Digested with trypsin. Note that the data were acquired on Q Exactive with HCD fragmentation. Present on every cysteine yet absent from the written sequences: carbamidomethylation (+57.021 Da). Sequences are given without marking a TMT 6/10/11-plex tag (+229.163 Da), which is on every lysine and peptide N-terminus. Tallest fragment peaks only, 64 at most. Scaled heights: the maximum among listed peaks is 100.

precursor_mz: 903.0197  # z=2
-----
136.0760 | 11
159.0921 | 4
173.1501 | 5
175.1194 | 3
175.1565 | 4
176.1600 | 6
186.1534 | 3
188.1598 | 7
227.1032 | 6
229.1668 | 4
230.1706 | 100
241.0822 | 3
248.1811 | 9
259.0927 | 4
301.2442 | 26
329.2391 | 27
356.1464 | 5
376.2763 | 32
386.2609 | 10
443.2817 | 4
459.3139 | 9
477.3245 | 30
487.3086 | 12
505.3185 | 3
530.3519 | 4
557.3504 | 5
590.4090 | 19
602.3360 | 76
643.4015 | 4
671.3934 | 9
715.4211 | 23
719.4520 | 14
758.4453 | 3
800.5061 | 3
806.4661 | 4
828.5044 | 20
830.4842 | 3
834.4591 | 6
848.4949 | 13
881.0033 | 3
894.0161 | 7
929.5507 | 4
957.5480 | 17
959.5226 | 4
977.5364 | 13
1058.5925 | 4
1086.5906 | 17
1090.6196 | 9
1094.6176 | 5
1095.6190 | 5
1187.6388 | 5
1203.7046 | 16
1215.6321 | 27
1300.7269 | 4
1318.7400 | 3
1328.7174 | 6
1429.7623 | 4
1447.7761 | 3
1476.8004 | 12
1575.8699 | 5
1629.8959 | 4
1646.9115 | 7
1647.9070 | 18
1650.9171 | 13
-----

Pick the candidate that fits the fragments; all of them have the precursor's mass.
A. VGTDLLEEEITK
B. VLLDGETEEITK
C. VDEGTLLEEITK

Candidate A. The number of matched b and y ions is 21 for A, 12 for B and 12 for C.

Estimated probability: 99%
Fragment matches:
- 230.1706: intact tag
- 602.3360: b4
- 376.2763: y1
- 477.3245: y2
- 1215.6321: b9
- 329.2391: b1
- 301.2442: a1
- 715.4211: b5
- 828.5044: b6
- 590.4090: y3
- 957.5480: b7
- 1086.5906: b8
- 1203.7046: y8
- 719.4520: y4
- 977.5364: y6
- 848.4949: y5
- 487.3086: b3
- 1476.8004: y11
- 386.2609: b2
- 1090.6196: y7
- 459.3139: a3
- 894.0161: parent-H2O 2+
- 1328.7174: b10
- 1187.6388: a9
- 259.0927: internal EE
- 1300.7269: y9-H2O
- 929.5507: a7
- 959.5226: y6-H2O
- 1429.7623: b11
- 1058.5925: a8
- 1318.7400: y9
- 830.4842: y5-H2O
- 241.0822: internal EE-H2O
- 800.5061: a6